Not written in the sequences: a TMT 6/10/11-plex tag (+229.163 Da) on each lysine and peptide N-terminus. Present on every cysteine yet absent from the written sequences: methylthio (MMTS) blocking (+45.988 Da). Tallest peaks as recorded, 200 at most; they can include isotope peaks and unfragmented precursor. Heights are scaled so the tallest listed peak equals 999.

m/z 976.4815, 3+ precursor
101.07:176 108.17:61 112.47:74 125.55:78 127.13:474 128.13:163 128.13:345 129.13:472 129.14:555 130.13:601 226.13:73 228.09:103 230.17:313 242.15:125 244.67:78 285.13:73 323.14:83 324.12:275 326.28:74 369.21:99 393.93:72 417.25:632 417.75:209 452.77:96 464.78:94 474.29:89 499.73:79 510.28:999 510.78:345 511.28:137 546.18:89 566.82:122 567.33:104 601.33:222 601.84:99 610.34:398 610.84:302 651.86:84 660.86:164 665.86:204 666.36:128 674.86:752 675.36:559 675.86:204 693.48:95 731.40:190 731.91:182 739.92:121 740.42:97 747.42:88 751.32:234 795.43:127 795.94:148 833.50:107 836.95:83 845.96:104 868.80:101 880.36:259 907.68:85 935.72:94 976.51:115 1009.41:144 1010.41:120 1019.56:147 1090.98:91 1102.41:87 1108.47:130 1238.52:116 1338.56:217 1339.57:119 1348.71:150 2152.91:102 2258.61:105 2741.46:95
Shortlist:
  KMDADLSQ(+0.98)LQTEVEEAVQECR: 99%
Modifications: deamidation on Q8 | Chemical formula: C115[13C]8H205N29[15N]2O44S3 | Matched intensity: 80% | Bonds covered: 14 of 20 | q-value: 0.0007 | Protein: Myosin-7 (MYH7, G1TW48) | Location: 1729-1749 | Observed mass: 2926.423 Da | Residues the ladder does not order: K1-D3, A16-E19, C20-R21
Fragment assignments:
101.07,immonium Q
127.13,reporter
128.13,reporter
128.13,reporter
129.13,reporter
129.14,reporter
130.13,reporter
230.17,tag ion
242.15,int LQ
324.12,y2
417.25,b3++
417.75,b3++ isotope
452.77,b4++
510.28,b5++
510.78,b5++ isotope
511.28,b5++ 2nd isotope
566.82,b6++
567.33,b6++ isotope
601.33,b7-H2O++
601.84,b7-H2O++ isotope
610.34,b7++
610.84,b7++ isotope
665.86,b8-H2O++
666.36,b8-H2O++ isotope
674.86,b8++
675.36,b8++ isotope
675.86,b8++ 2nd isotope
731.40,b9++
731.91,b9++ isotope
751.32,y6
795.43,b10++
795.94,b10++ isotope
833.50,b3
836.95,b11-H2O++
845.96,b11++
880.36,y7
1009.41,y8
1010.41,y8 isotope
1019.56,b5
1108.47,y9
1338.56,y11
1339.57,y11 isotope
1348.71,b8

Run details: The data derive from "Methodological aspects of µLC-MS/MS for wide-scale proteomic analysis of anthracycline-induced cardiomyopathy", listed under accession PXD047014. The sample was prepared from Oryctolagus cuniculus. Experimental condition: strain: New Zealand White; material: left ventricular myocardium; tmt channels: daunorubicin-treated and saline control, 3 animals each. Digestion enzyme: trypsin. Tandem mass spectra were obtained on Q Exactive by means of HCD fragmentation.